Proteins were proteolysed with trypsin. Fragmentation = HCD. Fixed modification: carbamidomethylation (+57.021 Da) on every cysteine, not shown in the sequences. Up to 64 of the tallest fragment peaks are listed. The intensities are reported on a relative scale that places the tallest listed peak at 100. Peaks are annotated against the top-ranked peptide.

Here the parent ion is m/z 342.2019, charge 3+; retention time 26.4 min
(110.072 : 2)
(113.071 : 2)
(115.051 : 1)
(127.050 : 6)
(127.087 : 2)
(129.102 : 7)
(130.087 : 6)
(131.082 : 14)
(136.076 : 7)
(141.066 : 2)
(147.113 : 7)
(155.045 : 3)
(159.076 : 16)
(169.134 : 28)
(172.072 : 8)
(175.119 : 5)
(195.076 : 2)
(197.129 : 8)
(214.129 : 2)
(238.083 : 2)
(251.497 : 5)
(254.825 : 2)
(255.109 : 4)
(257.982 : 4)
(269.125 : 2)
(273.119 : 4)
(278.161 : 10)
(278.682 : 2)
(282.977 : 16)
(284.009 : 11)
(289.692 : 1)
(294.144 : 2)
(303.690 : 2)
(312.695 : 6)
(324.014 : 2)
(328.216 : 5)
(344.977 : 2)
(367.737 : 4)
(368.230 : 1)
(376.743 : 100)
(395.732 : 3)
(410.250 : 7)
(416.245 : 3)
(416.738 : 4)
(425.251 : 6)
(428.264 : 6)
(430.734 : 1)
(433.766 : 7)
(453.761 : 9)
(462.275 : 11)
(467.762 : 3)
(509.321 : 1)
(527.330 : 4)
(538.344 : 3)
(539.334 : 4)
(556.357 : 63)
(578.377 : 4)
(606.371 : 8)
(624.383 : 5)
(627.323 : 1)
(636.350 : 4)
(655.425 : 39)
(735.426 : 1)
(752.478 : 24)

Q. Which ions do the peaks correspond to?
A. 147.11 [y1 +K], 556.36 [y5], 278.68 [y5^2], 655.43 [y6 +V], 328.22 [y6^2], 752.48 [y7 +P], 376.74 [y7^2], 251.50 [y7^3], 433.77 [y8^2 +N], 462.28 [y9^2 +G], 159.08 [b2 +TG], 273.12 [b3 +N], 129.10 [y1-H2O], 130.09 [y1-NH3], 539.33 [y5-NH3], 368.23 [y7-NH3^2], 425.25 [y8-NH3^2], 453.76 [y9-NH3^2], 141.07 [b2-H2O], 255.11 [b3-H2O], 131.08 [a2], 169.13 [int PV-CO], 172.07 [int GN], 197.13 [int PV], 214.13 [int GR], 269.13 [int GNP], 410.25 [int PVGR], 606.37 [int PVGRPV]

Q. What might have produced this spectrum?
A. TGNPVGRPVK - 99%